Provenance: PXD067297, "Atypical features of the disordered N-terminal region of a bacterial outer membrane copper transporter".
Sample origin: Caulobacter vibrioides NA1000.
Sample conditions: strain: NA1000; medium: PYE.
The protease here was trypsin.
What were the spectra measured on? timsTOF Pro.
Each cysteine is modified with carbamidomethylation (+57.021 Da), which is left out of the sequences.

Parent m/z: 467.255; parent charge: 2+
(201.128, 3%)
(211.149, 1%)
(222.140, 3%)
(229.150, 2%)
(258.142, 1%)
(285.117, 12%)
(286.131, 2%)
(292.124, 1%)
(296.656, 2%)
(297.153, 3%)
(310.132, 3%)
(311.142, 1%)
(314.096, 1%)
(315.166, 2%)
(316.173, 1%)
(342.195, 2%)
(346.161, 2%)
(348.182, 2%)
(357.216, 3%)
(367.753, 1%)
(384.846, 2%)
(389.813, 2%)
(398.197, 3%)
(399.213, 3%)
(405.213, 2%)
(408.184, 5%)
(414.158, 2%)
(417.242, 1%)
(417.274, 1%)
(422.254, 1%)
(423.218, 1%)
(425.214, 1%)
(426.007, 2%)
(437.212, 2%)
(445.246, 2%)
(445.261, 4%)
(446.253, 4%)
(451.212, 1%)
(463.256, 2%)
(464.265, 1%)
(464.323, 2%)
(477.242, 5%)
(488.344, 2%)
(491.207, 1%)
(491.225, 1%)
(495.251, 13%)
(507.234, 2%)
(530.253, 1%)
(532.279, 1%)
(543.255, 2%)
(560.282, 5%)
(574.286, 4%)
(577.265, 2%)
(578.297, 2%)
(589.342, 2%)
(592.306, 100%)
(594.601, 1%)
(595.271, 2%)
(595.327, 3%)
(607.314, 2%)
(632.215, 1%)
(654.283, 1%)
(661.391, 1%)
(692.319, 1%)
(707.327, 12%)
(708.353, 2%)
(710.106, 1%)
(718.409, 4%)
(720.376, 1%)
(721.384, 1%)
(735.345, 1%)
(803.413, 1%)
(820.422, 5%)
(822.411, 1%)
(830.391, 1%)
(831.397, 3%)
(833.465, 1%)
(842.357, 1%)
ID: LLDPPLHE
Estimated probability: 0.99
Formula: C43H68N10O13 | Calculated monoisotopic mass: 932.4967 Da | Bonds covered: 6 of 7 | From protein: Pyruvate, phosphate dikinase (CCNA_01538, A0A0H3C7L8) | Taxon: Caulobacter vibrioides | Neutral mass: 932.495 Da | Specificity: one end was not made by the enzyme
Peak labels: y2 285.117, y3 398.197, y4 495.251, y5 592.306, y5++ 296.656, y6 707.327, y7 820.422, b3 342.195, y4-H2O 477.242, y5-H2O 574.286, int(LDPP) 423.218